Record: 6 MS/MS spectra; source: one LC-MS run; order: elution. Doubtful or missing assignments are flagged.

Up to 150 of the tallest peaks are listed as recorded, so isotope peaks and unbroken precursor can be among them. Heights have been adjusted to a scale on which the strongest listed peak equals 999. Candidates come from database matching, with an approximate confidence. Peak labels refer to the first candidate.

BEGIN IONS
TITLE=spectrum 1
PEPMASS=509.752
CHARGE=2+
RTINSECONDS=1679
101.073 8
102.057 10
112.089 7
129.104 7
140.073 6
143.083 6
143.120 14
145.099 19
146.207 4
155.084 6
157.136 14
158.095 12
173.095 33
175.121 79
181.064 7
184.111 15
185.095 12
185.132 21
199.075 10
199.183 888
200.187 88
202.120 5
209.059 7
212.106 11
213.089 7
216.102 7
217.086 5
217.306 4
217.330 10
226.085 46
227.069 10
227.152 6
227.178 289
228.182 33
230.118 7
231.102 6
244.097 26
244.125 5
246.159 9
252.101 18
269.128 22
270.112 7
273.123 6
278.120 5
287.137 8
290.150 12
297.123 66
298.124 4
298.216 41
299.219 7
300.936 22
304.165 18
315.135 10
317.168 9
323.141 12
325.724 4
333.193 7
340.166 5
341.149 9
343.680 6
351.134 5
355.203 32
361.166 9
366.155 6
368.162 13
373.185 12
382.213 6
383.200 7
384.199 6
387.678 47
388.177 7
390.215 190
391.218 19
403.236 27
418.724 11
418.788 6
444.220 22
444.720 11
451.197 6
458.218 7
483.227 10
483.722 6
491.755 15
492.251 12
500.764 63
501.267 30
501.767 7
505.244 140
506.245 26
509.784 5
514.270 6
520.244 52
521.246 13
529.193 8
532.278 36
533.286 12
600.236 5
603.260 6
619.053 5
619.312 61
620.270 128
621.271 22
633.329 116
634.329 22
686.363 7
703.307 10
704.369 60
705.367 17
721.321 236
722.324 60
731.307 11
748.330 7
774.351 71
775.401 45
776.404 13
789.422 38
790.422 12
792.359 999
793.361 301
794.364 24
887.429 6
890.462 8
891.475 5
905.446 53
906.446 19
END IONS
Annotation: 175.121 = y1; 290.150 = y2; 403.236 = y3; 532.278 = y4; 633.329 = y5; 317.168 = y5^2; 704.369 = y6; 775.401 = y7; 244.097 = b2; 315.135 = b3; 158.095 = y1-NH3; 273.123 = y2-NH3; 514.270 = y4-H2O; 686.363 = y6-H2O; 343.680 = y6-H2O^2; 226.085 = b2-H2O; 227.069 = b2-NH3; 297.123 = b3-H2O; 368.162 = b4-H2O; 102.057 = a1; 216.102 = a2; 287.137 = a3; 112.089 = immonium R-NH3; 298.124 = b3-H2O+i; 533.286 = y4+i; 634.329 = y5+i; 705.367 = y6+i; 776.404 = y7+i
Sequence: ENAATEIDR
Assignment confidence: 90%
Formula: C40H67N13O18
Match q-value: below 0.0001
Protein: Alpha-keto-acid decarboxylase (CKN69_04060, A0A7Z8D0E1)
Taxon: Carnobacterium divergens
Likely also present: LIATDDGSAR (2+, m/z 509.77): 227.178 = b2; 246.159 = y2; 298.216 = b3; 333.193 = y3; 390.215 = y4; 505.244 = y5; 620.270 = y6; 721.321 = y7; 792.359 = y8; 905.446 = y9

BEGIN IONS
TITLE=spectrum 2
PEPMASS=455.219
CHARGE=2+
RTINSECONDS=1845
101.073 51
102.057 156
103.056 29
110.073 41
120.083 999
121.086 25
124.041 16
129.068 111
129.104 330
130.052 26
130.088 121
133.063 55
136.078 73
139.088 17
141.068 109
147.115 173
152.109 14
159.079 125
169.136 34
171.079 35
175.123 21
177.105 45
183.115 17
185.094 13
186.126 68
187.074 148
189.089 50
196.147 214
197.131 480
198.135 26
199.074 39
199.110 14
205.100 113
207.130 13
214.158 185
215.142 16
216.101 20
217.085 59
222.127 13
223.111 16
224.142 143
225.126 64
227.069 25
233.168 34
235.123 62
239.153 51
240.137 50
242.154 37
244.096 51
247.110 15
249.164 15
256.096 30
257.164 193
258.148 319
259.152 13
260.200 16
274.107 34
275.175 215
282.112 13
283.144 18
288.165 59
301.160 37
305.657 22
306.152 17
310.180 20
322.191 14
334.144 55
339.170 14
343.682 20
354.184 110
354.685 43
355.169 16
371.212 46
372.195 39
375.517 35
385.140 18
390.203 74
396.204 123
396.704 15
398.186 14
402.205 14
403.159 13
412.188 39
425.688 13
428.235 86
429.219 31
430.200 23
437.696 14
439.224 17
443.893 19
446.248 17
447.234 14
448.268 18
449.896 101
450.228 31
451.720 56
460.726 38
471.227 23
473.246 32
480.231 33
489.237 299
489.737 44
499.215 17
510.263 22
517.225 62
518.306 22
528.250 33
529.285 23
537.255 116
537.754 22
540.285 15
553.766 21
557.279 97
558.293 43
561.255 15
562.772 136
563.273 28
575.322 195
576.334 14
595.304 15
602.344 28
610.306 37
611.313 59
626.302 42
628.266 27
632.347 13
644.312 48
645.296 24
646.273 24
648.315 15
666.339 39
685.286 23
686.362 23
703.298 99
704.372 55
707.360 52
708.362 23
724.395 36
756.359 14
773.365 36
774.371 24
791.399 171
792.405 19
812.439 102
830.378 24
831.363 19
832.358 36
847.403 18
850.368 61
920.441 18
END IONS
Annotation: 147.115 = y1; 260.200 = y2; 448.268 = y4; 595.304 = y5; 666.339 = y6; 244.096 = b2; 130.088 = y1-NH3; 227.069 = b2-NH3; 216.101 = a2
Sequence: DQAM(ox)GMLK
Assignment confidence: 55%
Alternatives: DQAMGM(ox)LK (confidence 25%)

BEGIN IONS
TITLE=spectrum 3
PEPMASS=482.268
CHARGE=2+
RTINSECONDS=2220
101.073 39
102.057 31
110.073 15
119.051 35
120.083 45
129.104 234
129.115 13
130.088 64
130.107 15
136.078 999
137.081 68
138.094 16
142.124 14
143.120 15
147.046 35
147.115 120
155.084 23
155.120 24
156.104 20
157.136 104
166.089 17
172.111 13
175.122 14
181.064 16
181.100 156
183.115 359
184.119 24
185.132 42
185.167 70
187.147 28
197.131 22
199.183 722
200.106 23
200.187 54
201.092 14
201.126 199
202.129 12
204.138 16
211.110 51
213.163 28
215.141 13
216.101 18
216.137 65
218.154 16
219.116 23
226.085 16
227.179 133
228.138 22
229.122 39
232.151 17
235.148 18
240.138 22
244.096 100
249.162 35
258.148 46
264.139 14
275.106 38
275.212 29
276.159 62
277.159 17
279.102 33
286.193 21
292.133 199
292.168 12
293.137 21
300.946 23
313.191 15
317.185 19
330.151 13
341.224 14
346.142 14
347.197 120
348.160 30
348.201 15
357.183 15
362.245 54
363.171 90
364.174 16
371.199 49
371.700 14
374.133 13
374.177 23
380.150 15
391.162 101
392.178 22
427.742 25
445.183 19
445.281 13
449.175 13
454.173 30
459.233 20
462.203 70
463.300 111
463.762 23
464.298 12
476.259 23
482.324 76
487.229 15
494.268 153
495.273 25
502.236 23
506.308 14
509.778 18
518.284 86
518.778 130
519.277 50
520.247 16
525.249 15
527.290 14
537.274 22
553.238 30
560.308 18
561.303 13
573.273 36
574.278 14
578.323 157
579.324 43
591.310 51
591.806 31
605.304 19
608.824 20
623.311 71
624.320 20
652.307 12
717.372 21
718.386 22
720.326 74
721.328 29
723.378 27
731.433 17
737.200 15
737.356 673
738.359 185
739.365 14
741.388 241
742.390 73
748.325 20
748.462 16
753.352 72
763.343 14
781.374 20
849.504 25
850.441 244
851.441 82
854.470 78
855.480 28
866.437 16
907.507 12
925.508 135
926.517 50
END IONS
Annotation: 147.115 = y1; 276.159 = y2; 347.197 = y3; 494.268 = y4; 623.311 = y5; 737.356 = y6; 850.441 = y7; 227.179 = b2; 341.224 = b3; 129.104 = y1-H2O; 130.088 = y1-NH3; 258.148 = y2-H2O; 476.259 = y4-H2O; 605.304 = y5-H2O; 720.326 = y6-NH3; 199.183 = a2; 330.151 = int EFA-H2O; 348.160 = int EFA; 357.183 = int INE; 462.203 = int NEFA; 102.057 = immonium E; 120.083 = immonium F; 130.107 = y1-H2O+i; 200.187 = a2+i; 348.201 = y3+i; 495.273 = y4+i; 624.320 = y5+i; 721.328 = y6-NH3+i; 738.359 = y6+i; 739.365 = y6+2i; 851.441 = y7+i
Sequence: IINEFAEK
Assignment confidence: 99%
Formula: C44H70N10O14
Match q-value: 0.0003
Protein: Large ribosomal subunit protein uL10 (rplJ, A0A2R7ZTL2)
Taxon: Carnobacterium divergens
Likely also present: EVYQALYDTSKK (3+, m/z 482.26): 229.122 = b2; 275.212 = y2; 362.245 = y3; 520.247 = b4; 578.323 = y5; 741.388 = y6; 854.470 = y7; 925.508 = y8

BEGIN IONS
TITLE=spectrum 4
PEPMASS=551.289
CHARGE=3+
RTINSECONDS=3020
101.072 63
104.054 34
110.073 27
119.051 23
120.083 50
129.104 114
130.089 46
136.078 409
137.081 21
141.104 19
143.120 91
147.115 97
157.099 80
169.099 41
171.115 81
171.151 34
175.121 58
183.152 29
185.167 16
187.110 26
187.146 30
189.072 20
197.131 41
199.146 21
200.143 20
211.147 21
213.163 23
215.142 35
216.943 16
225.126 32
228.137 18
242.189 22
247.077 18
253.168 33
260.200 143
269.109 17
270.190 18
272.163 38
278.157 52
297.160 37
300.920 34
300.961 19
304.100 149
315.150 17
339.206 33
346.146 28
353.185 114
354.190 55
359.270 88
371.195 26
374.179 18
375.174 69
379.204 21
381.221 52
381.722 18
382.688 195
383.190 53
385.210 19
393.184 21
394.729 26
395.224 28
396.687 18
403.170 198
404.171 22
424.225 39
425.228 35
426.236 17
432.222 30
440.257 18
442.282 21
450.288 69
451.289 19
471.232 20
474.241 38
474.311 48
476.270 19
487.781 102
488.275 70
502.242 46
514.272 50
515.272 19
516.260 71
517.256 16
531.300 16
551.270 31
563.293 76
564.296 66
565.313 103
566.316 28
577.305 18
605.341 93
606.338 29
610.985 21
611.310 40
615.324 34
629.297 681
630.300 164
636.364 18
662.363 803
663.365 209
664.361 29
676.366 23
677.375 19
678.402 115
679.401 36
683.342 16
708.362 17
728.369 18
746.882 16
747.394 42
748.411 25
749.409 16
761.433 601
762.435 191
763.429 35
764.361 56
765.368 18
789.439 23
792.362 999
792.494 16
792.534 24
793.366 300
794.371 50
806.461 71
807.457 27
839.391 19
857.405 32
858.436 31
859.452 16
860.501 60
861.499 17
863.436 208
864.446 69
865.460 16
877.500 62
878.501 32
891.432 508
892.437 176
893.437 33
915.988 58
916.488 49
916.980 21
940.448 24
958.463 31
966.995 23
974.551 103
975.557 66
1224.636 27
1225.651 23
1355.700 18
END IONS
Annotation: 147.115 = y1; 260.200 = y2; 359.270 = y3; 605.341 = y5; 662.363 = y6; 761.433 = y7; 381.221 = y7^2; 860.501 = y8; 514.272 = b4; 629.297 = b5; 315.150 = b5^2; 792.362 = b6; 396.687 = b6^2; 891.432 = b7; 129.104 = y1-H2O; 130.089 = y1-NH3; 242.189 = y2-H2O; 253.168 = b2-NH3; 863.436 = a7; 157.099 = int VG; 171.151 = int VV-CO; 185.167 = int VL-CO; 189.072 = int GM; 199.146 = int VV; 213.163 = int VL; 247.077 = int MD; 304.100 = int GMD; 346.146 = int MDV; 403.170 = int VGMD; 104.054 = immonium M; 136.078 = immonium Y; 137.081 = immonium Y+i; 381.722 = y7^2+i; 404.171 = int VGMD+i; 515.272 = b4+i; 630.300 = b5+i; 663.365 = y6+i; 762.435 = y7+i; 793.366 = b6+i; 794.371 = b6+2i; 861.499 = y8+i; 864.446 = a7+i; 892.437 = b7+i; 893.437 = b7+2i
Sequence: LREDDYVVGMDVLK
Assignment confidence: 99%
Formula: C72H118N18O24S
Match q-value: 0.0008
Protein: DNA gyrase subunit A (gyrA, A0A2R8A4Q2)
Taxon: Carnobacterium divergens

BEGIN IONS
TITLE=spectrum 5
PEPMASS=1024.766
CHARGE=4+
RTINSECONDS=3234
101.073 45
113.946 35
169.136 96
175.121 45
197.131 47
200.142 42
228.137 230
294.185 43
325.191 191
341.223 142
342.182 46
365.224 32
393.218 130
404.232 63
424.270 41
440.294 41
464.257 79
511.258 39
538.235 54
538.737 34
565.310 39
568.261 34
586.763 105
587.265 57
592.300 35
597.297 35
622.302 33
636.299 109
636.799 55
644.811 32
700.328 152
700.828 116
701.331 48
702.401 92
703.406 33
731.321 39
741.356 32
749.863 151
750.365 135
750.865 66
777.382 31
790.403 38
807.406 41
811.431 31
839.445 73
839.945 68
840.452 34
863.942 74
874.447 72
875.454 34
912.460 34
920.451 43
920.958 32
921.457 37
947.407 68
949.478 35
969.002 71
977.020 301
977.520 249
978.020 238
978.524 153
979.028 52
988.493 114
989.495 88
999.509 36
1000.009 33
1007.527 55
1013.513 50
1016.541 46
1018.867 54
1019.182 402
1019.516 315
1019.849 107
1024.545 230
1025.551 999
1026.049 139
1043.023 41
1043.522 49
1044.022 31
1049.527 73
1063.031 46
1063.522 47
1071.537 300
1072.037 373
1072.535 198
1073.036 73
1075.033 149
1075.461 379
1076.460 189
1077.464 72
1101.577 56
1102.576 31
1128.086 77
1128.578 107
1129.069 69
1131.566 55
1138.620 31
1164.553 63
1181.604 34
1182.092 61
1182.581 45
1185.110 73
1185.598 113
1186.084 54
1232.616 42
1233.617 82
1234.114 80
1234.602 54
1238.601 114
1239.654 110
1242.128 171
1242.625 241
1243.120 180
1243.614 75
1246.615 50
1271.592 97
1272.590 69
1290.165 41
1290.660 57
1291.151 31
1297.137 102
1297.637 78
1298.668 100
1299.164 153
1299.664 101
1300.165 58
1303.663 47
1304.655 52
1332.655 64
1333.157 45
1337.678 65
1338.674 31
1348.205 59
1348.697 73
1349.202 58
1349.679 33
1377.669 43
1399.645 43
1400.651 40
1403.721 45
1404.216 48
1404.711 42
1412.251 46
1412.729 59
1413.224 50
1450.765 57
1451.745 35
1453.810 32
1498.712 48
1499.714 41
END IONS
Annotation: 175.121 = y1; 404.232 = y4; 702.401 = y7; 874.447 = y9; 988.493 = y10; 1101.577 = y11; 1232.616 = y12; 1303.663 = y13; 999.509 = y19^2; 1043.023 = y20^2; 1071.537 = y21^2; 1128.086 = y22^2; 1185.110 = y23^2; 790.403 = y23^3; 1242.128 = y24^2; 1298.668 = y25^2; 1348.205 = y26^2; 1412.251 = y27^2; 807.406 = b14^2; 1063.031 = y21-NH3^2; 1233.617 = y24-NH3^2; 1290.165 = y25-NH3^2; 1403.721 = y27-NH3^2; 325.191 = int QPV; 341.223 = int QVI; 342.182 = int INN; 440.294 = int VQVI; 101.073 = immonium Q; 703.406 = y7+i; 875.454 = y9+i; 989.495 = y10+i; 1000.009 = y19^2+i; 1043.522 = y20^2+i; 1044.022 = y20^2+2i; 1072.037 = y21^2+i; 1072.535 = y21^2+2i; 1073.036 = y21^2+3i; 1102.576 = y11+i; 1128.578 = y22^2+i; 1234.114 = y24-NH3^2+i; 1242.625 = y24^2+i; 1243.120 = y24^2+2i; 1243.614 = y24^2+3i; 1290.660 = y25-NH3^2+i; 1291.151 = y25-NH3^2+2i; 1299.164 = y25^2+i; 1299.664 = y25^2+2i; 1300.165 = y25^2+3i; 1348.697 = y26^2+i; 1349.202 = y26^2+2i; 1404.216 = y27-NH3^2+i; 1404.711 = y27-NH3^2+2i
Sequence: GM(ox)VEHYTDQPVQVINNLGSTTINHQAMINGDANISAAR
Assignment confidence: 90%
Formula: C171H275N53O60S2
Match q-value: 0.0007
Protein: Osmoprotectant ABC transporter substrate-binding protein (CKN69_10930, A0A5F0MSV8)
Taxon: Carnobacterium divergens

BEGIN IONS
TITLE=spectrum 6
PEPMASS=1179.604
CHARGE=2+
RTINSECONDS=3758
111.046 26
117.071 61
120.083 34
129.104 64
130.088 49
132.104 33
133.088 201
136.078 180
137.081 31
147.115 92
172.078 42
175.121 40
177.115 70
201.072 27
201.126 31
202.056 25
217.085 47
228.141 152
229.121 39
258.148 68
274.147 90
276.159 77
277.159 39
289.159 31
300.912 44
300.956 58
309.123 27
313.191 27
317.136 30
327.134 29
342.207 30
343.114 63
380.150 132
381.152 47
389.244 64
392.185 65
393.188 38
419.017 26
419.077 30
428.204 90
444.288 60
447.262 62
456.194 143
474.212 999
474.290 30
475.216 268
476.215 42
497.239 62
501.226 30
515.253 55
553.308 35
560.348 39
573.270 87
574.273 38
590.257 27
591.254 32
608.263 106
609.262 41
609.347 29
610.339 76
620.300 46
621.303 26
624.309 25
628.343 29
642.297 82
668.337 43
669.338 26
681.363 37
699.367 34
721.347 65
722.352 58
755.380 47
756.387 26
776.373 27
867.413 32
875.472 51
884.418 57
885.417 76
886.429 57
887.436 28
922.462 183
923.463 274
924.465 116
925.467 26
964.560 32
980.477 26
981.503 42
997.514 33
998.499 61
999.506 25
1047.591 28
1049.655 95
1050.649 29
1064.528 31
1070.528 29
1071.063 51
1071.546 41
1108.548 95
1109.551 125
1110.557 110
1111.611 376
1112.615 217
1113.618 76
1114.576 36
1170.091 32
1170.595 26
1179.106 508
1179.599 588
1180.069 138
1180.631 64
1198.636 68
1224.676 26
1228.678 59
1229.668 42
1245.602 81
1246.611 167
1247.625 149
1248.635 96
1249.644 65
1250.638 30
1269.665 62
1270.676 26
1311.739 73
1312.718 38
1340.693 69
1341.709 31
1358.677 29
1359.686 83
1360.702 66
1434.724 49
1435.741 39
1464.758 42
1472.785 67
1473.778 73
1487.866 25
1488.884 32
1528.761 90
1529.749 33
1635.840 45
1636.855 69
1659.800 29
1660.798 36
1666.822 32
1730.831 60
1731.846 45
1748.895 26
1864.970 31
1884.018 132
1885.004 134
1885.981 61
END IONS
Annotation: 147.115 = y1; 447.262 = y5; 560.348 = y6; 964.560 = y10; 1111.611 = y11; 1198.636 = y12; 1269.665 = y13; 1340.693 = y14; 1528.761 = y16; 1659.800 = y17; 1730.831 = y18; 922.462 = y19^2; 515.253 = b5; 628.343 = b6; 699.367 = b7; 129.104 = y1-H2O; 130.088 = y1-NH3; 201.126 = y2-NH3; 1047.591 = y11-CH4SO; 497.239 = b5-H2O; 681.363 = b7-H2O; 258.148 = a3; 1179.599 = p^2; 120.083 = immonium F; 1112.615 = y11+i; 1113.618 = y11+2i; 1270.676 = y13+i; 1660.798 = y17+i; 1731.846 = y18+i
Sequence: ADVQTIAMGMAASM(ox)GSFLLTAGAK
Assignment confidence: 90%
Formula: C100H168N26O33S3
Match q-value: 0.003
Protein: ATP-dependent Clp protease proteolytic subunit (clpP, A0A2R7ZYR3)
Taxon: Carnobacterium divergens
Likely also present: TDYLDLYLIHWPSEGYLEK (2+, m/z 1178.10): 217.085 = b2; 276.159 = y2; 380.150 = b3; 389.244 = y3; 608.263 = b5; 721.347 = b6; 884.418 = b7; 1108.548 = y9; 1245.602 = y10

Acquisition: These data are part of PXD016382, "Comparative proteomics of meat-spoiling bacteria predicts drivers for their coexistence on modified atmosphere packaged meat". The sample: material: bacterial cells; medium: meat simulation medium; time: exponential growth phase. Enzymatic digestion was performed using trypsin. The peptide ions were fragmented by HCD; the mass spectrometer was Q Exactive HF-X.